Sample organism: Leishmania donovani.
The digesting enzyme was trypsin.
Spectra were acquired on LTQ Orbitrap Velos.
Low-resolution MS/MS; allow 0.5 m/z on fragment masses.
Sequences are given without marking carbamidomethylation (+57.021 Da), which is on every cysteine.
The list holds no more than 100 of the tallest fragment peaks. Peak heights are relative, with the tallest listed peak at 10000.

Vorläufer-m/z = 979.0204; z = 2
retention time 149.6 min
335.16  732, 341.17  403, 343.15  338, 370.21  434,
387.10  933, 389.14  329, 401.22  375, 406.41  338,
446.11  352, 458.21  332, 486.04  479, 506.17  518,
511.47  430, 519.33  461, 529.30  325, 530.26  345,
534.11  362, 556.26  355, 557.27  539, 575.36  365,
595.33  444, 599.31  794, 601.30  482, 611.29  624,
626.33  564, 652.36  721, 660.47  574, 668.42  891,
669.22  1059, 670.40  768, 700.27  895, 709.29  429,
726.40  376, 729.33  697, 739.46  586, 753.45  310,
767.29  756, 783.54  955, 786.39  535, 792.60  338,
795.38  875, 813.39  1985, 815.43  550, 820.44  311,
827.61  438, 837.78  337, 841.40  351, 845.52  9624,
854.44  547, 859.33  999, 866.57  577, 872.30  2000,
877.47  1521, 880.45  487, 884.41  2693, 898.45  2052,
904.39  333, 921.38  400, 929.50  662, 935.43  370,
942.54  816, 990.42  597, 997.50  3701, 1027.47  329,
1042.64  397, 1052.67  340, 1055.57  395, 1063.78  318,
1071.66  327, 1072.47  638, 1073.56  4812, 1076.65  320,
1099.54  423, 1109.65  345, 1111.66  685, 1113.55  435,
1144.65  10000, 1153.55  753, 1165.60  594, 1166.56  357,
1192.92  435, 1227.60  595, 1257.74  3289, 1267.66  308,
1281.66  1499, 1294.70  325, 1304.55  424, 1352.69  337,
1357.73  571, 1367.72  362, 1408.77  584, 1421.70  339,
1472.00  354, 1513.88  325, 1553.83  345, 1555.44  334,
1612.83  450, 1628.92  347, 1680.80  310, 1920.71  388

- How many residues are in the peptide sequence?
  It has 20 residues.

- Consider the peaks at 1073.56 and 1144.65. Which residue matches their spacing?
  The gap comes to 71.09. The residue that fits is alanine (A), residue mass 71.04.

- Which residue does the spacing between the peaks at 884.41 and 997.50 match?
  Observed difference: 113.09. Matching residue: leucine or isoleucine (L/I). Residue mass: 113.08.

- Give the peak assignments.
  y3 (335.16); y4-NH3 (389.14); a5 (458.21); y5 (519.33); b6 (601.30); b7 (700.27); b8-H2O (795.38); b8 (813.39); y9 (845.52); y18++ (872.30); b9 (884.41); y10-H2O (942.54); b10 (997.50); y11-H2O (1055.57); y11 (1073.56); y12 (1144.65); y13 (1257.74); b14 (1367.72); y17-NH3 (1628.92)

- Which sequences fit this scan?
  DVPSSDVIAIDPSAALATSK
Confidence: confident, 99%
Not ruled out: none close

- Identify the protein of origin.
  6-phosphogluconolactonase (A0A5P8KPD9), residues 98 to 117; number of other genes with the same peptide: 2.

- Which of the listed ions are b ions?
  b6, b7, b8, b9, b10 and b14.

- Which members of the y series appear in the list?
  y3, y5, y9, y11, y12, y13 and y18.

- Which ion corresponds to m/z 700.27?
  m/z 700.27 represents b7, namely the first 7 residues (DVPSSDV), charge 1+.